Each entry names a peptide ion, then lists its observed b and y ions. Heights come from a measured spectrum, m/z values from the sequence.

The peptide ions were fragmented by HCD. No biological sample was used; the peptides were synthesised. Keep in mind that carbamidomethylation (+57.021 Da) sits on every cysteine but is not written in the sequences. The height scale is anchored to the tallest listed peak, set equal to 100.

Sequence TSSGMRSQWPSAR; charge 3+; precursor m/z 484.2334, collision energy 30
mass = 175.119 I = 4 assignment = y1
mass = 189.087 I = 10 assignment = b2
mass = 215.624 I = 4 assignment = y4^2
mass = 246.156 I = 1 assignment = y2
mass = 333.188 I = 3 assignment = y3
mass = 430.241 I = 26 assignment = y4
mass = 494.260 I = 3 assignment = y8^2
mass = 559.780 I = 3 assignment = y9^2
mass = 588.291 I = 21 assignment = y10^2
mass = 616.320 I = 5 assignment = y5
mass = 631.807 I = 100 assignment = y11^2
mass = 675.323 I = 38 assignment = y12^2
mass = 744.379 I = 1 assignment = y6
mass = 831.411 I = 3 assignment = y7
mass = 835.373 I = 5 assignment = b8
mass = 1021.452 I = 1 assignment = b9

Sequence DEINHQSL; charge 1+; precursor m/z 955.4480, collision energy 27
mass = 484.251 I = 42 assignment = y4
mass = 598.294 I = 28 assignment = y5
mass = 609.263 I = 70 assignment = b5
mass = 737.321 I = 100 assignment = b6
mass = 824.353 I = 40 assignment = b7

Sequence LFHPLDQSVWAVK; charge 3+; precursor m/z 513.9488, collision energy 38
mass = 147.113 I = 47 assignment = y1
mass = 159.113 I = 13 assignment = y3^2
mass = 246.181 I = 48 assignment = y2
mass = 261.160 I = 2 assignment = b2
mass = 317.218 I = 44 assignment = y3
mass = 362.195 I = 5 assignment = b6^2
mass = 398.219 I = 100 assignment = b3
mass = 426.224 I = 5 assignment = b7^2
mass = 495.271 I = 7 assignment = b4
mass = 503.298 I = 74 assignment = y4
mass = 602.366 I = 18 assignment = y5
mass = 608.355 I = 10 assignment = b5
mass = 689.398 I = 24 assignment = y6
mass = 723.382 I = 25 assignment = b6
mass = 817.457 I = 4 assignment = y7
mass = 851.441 I = 10 assignment = b7
mass = 932.484 I = 3 assignment = y8
mass = 938.473 I = 5 assignment = b8
mass = 1142.620 I = 4 assignment = y10

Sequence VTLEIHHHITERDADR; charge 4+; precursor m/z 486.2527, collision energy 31
mass = 175.119 I = 19 assignment = y1
mass = 181.095 I = 3 assignment = y3^2
mass = 201.123 I = 27 assignment = b2
mass = 361.183 I = 6 assignment = y3
mass = 431.704 I = 6 assignment = y7^2
mass = 462.892 I = 25 assignment = y11^3
mass = 488.246 I = 10 assignment = y8^2
mass = 500.587 I = 20 assignment = y12^3
mass = 543.601 I = 31 assignment = y13^3
mass = 556.776 I = 24 assignment = y9^2
mass = 581.296 I = 100 assignment = y14^3
mass = 614.978 I = 92 assignment = y15^3
mass = 625.305 I = 46 assignment = y10^2
mass = 693.835 I = 39 assignment = y11^2
mass = 750.377 I = 12 assignment = y12^2
mass = 814.898 I = 15 assignment = y13^2

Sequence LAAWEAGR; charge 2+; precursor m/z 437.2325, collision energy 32
mass = 175.119 I = 22 assignment = y1
mass = 185.128 I = 65 assignment = b2
mass = 232.140 I = 4 assignment = y2
mass = 256.166 I = 9 assignment = b3
mass = 303.178 I = 32 assignment = y3
mass = 309.653 I = 7 assignment = y5^2
mass = 345.172 I = 2 assignment = y6^2
mass = 432.220 I = 56 assignment = y4
mass = 618.299 I = 46 assignment = y5
mass = 689.337 I = 100 assignment = y6
mass = 760.374 I = 42 assignment = y7

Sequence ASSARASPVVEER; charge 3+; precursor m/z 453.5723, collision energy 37
mass = 159.076 I = 22 assignment = b2
mass = 175.119 I = 49 assignment = y1
mass = 237.127 I = 2 assignment = b5^2
mass = 246.108 I = 1 assignment = b3
mass = 266.640 I = 3 assignment = y4^2
mass = 304.162 I = 82 assignment = y2
mass = 316.162 I = 3 assignment = b7^2
mass = 317.146 I = 1 assignment = b4
mass = 364.688 I = 10 assignment = b8^2
mass = 364.701 I = 10 assignment = y6^2
mass = 433.204 I = 40 assignment = y3
mass = 473.247 I = 20 assignment = b5
mass = 521.786 I = 3 assignment = y9^2
mass = 532.273 I = 100 assignment = y4
mass = 544.284 I = 6 assignment = b6
mass = 557.304 I = 7 assignment = y10^2
mass = 600.820 I = 62 assignment = y11^2
mass = 631.316 I = 64 assignment = b7
mass = 644.336 I = 48 assignment = y12^2
mass = 728.394 I = 32 assignment = y6
mass = 815.426 I = 10 assignment = y7
mass = 827.437 I = 14 assignment = b9
mass = 886.463 I = 16 assignment = y8

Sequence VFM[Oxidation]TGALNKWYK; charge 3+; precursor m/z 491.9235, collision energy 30
mass = 147.113 I = 61 assignment = y1
mass = 247.144 I = 52 assignment = b2
mass = 310.176 I = 30 assignment = y2
mass = 394.180 I = 5 assignment = b3
mass = 426.242 I = 5 assignment = y6^2
mass = 461.761 I = 4 assignment = y7^2
mass = 490.272 I = 27 assignment = y8^2
mass = 496.255 I = 28 assignment = y3
mass = 540.795 I = 64 assignment = y9^2
mass = 614.313 I = 100 assignment = y10^2
mass = 624.350 I = 15 assignment = y4
mass = 687.847 I = 90 assignment = y11^2
mass = 738.393 I = 30 assignment = y5
mass = 851.477 I = 27 assignment = y6
mass = 922.515 I = 16 assignment = y7
mass = 979.536 I = 33 assignment = y8
mass = 1080.584 I = 44 assignment = y9

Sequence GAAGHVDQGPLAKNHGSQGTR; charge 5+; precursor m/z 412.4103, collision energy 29
mass = 129.066 I = 44 assignment = b2
mass = 175.119 I = 23 assignment = y1
mass = 333.188 I = 29 assignment = y3
mass = 371.683 I = 13 assignment = y7^2
mass = 422.562 I = 33 assignment = y12^3
mass = 461.247 I = 38 assignment = y4
mass = 492.752 I = 55 assignment = y9^2
mass = 528.271 I = 100 assignment = y10^2
mass = 548.279 I = 23 assignment = y5
mass = 584.813 I = 50 assignment = y11^2
mass = 605.300 I = 47 assignment = y6
mass = 633.339 I = 60 assignment = y12^2
mass = 661.850 I = 49 assignment = y13^2
mass = 856.402 I = 17 assignment = y8

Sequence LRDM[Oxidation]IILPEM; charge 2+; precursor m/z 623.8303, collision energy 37
mass = 150.058 I = 24 assignment = y1
mass = 270.192 I = 5 assignment = b2
mass = 279.101 I = 16 assignment = y2
mass = 323.173 I = 4 assignment = b5^2
mass = 376.154 I = 100 assignment = y3
mass = 385.219 I = 6 assignment = b3
mass = 489.238 I = 9 assignment = y4
mass = 532.255 I = 19 assignment = b4
mass = 645.339 I = 51 assignment = b5
mass = 758.423 I = 66 assignment = b6
mass = 871.507 I = 96 assignment = b7
mass = 1097.602 I = 7 assignment = b9